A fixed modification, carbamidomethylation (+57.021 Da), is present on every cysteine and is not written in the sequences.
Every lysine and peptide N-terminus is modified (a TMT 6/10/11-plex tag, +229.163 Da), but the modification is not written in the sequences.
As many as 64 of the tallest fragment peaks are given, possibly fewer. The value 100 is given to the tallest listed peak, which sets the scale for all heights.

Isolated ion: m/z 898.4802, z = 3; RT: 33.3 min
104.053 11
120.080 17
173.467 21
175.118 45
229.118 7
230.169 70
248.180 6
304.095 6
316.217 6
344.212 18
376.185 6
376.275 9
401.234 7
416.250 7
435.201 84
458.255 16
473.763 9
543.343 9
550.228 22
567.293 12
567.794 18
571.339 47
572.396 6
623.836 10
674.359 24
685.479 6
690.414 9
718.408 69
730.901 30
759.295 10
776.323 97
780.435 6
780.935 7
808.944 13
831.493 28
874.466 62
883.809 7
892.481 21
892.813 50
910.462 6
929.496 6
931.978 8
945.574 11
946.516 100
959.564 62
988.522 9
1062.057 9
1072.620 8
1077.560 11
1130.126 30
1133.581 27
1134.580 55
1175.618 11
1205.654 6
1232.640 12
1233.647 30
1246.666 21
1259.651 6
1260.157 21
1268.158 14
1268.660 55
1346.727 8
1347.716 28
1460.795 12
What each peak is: y1 +R at 175.118, y3 +ME at 435.201, y4 +D at 550.228, y6 +PE at 776.323, y7 +K at 1133.581, y7++ at 567.293, y8 +L at 1246.666, y8++ at 623.836, y9 +T at 1347.716, y9++ at 674.359, y10 +L at 1460.795, y10++ at 730.901, y11++ +V at 780.435, y12++ +G at 808.944, y13++ +M at 874.466, y14++ +D at 931.978, y15++ +I at 988.522, y16++ +F at 1062.057, y19++ +GGL at 1175.618, b1 +N at 344.212, b2 +G at 401.234, b3 +G at 458.255, b4 +L at 571.339, b5 +F at 718.408, b6 +I at 831.493, b7 +D at 946.516, b8 +M at 1077.560, b9 +G at 1134.580, b10 +V at 1233.647, b11 +L at 1346.727, b14++ +TLK at 959.564, b16++ +PE at 1072.620, b17++ +D at 1130.126, b19++ +ME at 1260.157, y6-NH3 at 759.295, b7-NH3 at 929.496, a1 at 316.217, a4 at 543.343, a5 at 690.414, a10 at 1205.654, precursor-H2O+++ at 892.481, precursor-NH3+++ at 892.813, internal-ID at 229.118, internal-DMG at 304.095, internal-FID at 376.185, internal-TLK at 572.396, internal-LTLK at 685.479, imm(M) at 104.053, imm(F) at 120.080, cleaved tag at 230.169, y11++ isotope at 780.935
Top candidate: NGGLFIDMGVLTLKPEDMER
Posterior probability: 0.99
PTMs: only the fixed ones | Chemical formula: C113[13C]8H199N27[15N]2O35S2 | Monoisotopic mass: 2692.4334 Da | Explained intensity: 88% | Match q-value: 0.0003 | Protein: Uracil catabolism protein (CTHT_0027580, G0S764) | Protein positions: 428-447

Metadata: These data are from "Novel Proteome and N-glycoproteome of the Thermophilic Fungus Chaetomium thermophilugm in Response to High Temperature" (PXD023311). Sample origin: Thermochaetoides thermophila. Experimental condition: strain: CGMCC 3.17990; material: mycelium; medium: CCM medium; time: 3 days growth; temperature: 30, 50 and 55 °C mixed in one TMT set; fraction: 8. The protease here was trypsin. Instrument: Q Exactive Plus; fragmentation: HCD.